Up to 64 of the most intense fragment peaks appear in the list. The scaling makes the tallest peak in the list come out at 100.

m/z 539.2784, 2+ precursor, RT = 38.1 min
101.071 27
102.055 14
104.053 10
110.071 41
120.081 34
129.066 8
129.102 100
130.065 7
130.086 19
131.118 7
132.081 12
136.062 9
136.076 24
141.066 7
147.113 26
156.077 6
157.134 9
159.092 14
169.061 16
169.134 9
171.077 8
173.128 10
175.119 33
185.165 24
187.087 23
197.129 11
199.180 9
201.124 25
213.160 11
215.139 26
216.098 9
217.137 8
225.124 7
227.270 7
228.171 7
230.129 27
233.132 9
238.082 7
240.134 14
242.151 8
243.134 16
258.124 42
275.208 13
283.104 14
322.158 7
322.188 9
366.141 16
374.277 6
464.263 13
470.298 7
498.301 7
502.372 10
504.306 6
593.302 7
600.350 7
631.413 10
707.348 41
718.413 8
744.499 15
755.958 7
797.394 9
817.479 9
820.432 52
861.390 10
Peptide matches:
#1 AWINEAAFR (very high)
Chemical formula: C50H72N14O13
Theoretical neutral mass: 1076.5403 Da
Error: +1.8 ppm
Observed mass: 1076.542 Da
Labelled peaks: 102.055 is imm E, 120.081 is imm F, 159.092 is imm W, 175.119 is y1+, 230.129 is a2+, 258.124 is b2+, 322.188 is y2+, 464.263 is y4+, 593.302 is y5+, 707.348 is y6+, 820.432 is y7+

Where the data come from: The enzyme used for digestion was trypsin. Fragmentation used: HCD.